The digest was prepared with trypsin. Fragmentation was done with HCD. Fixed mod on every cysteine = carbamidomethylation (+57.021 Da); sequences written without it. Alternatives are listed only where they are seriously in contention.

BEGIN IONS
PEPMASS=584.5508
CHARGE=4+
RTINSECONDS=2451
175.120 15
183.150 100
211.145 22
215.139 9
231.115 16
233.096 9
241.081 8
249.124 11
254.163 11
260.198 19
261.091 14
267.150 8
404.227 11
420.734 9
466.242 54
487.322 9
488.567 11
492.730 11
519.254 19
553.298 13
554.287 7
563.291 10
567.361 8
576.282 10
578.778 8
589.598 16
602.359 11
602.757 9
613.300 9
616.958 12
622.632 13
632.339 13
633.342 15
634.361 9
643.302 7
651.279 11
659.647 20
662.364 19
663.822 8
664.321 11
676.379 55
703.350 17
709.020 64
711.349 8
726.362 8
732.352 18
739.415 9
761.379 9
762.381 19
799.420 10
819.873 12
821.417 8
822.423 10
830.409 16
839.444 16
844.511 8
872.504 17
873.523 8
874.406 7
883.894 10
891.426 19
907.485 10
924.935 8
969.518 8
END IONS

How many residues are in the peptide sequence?
It contains 20 residues.

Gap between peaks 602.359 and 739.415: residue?
Measured gap 137.056 versus residue mass 137.059: a match to histidine (H).

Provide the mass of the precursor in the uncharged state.
Take the m/z, subtract 1.00728, multiply what remains by 4, and you get 2334.174 Da.

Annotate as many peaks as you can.
183.150	a2
211.145	b2
254.163	int. PR
260.198	y2
420.734	y7 2+
466.242	int. PRPD
487.322	y4
488.567	y12 3+
553.298	b10-H2O 2+
563.291	int. PRPDP
602.359	y5
616.958	b16 3+
659.647	b17 3+
662.364	int. PRPDPV
663.822	y11 2+
664.321	y11 2+ M+1
676.379	b6
709.020	y18 3+
732.352	y12 2+
739.415	y6
821.417	y14-H2O 2+
830.409	y14 2+
844.511	a8
872.504	b8
924.935	b16 2+
969.518	y8

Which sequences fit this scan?
PIPRPDPVHNNEETHDQVLK
Assignment confidence: 99%
Close rivals: none

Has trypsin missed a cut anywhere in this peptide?
No, none.